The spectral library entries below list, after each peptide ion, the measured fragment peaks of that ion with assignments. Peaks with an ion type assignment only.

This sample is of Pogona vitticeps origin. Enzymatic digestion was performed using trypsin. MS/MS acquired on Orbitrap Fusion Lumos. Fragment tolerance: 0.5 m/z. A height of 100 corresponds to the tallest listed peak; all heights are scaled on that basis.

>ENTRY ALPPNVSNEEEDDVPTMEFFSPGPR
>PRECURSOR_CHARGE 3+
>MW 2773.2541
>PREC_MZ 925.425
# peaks
408.28 : 7 "y4-H2O+"; 426.23 : 11 "y4+"; 495.31 : 3 "y5-H2O+"; 513.28 : 14 "y5+"; 592.33 : 10 "b6+";
633.53 : 24 "y11++"; 660.34 : 17 "y6+"; 807.44 : 20 "y7+"; 936.46 : 26 "y8+"; 1033.52 : 2 "b10-H2O+";
1051.48 : 6 "b10+"; 1067.48 : 22 "y9+"; 1068.37 : 4 "y9+ M+1"; 1168.56 : 20 "y10+"; 1180.52 : 8 "b11+";
1265.57 : 100 "y11+"; 1364.72 : 2 "y12+"; 1410.59 : 19 "b13+"; 1509.66 : 30 "b14+"
Est. probability: 0.99